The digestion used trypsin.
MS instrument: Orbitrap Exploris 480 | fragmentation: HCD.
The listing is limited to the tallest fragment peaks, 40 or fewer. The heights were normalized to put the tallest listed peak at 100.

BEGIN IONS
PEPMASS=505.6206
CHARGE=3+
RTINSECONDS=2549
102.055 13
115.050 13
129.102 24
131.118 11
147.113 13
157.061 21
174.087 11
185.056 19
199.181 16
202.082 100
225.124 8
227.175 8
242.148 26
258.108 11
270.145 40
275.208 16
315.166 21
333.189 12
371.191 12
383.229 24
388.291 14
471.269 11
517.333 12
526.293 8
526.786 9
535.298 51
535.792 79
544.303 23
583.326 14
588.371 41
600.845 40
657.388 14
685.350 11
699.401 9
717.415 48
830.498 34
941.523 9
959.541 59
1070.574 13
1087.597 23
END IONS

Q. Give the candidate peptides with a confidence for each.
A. SNILQELEAEIKK, 99%

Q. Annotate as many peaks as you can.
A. 147.113 (y1) | 275.208 (y2) | 388.291 (y3) | 517.333 (y4) | 588.371 (y5) | 717.415 (y6) | 830.498 (y7) | 959.541 (y8) | 1087.597 (y9) | 544.303 (y9(2+)) | 600.845 (y10(2+)) | 657.388 (y11(2+)) | 202.082 (b2) | 315.166 (b3) | 685.350 (b6) | 129.102 (y1-H2O) | 699.401 (y6-H2O) | 941.523 (y8-H2O) | 471.269 (y8-H2O(2+)) | 1070.574 (y9-NH3) | 535.298 (y9-H2O(2+)) | 535.792 (y9-NH3(2+)) | 185.056 (b2-NH3) | 174.087 (a2) | 199.181 (IL-CO internal) | 227.175 (IL internal) | 242.148 (LQ internal) | 258.108 (QE internal) | 371.191 (LQE internal) | 102.055 (immonium E)

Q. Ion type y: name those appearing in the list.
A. y1, y2, y3, y4, y5, y6, y7, y8, y9, y10 and y11.